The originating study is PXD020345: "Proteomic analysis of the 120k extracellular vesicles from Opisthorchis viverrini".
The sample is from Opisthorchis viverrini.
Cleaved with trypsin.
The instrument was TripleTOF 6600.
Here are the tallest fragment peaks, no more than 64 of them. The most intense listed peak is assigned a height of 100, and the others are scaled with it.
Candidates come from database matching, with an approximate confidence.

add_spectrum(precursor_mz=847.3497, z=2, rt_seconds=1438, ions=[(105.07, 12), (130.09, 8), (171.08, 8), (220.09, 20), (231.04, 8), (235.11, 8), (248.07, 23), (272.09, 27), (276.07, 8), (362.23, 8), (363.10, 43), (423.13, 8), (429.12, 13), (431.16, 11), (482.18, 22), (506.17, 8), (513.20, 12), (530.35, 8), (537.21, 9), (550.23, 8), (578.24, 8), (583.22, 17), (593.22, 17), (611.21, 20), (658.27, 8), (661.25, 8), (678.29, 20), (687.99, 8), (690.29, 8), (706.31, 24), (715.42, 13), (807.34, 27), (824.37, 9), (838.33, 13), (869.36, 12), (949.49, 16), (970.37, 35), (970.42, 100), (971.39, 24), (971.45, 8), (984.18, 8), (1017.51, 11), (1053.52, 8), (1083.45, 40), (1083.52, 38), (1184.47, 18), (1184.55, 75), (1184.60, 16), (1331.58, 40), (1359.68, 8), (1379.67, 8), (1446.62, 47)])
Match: SC(+57.02)DFTIYEDDSVDK 99%
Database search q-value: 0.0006
Taxon: Opisthorchis viverrini
Residues the ladder does not order: S1-C2, D9-K14
Fragment assignments: 678.29 = y(6), 807.34 = y(7), 970.42 = y(8), 1184.55 = y(10), 1331.58 = y(11), 1446.62 = y(12), 248.07 = b(2), 363.10 = b(3), 611.21 = b(5), 130.09 = y(1)-NH3, 661.25 = y(6)-NH3, 869.36 = b(7)-H2O, 583.22 = a(5), 838.33 = precursor-H2O^2, 276.07 = int C(+57.02)D, 423.13 = int C(+57.02)DF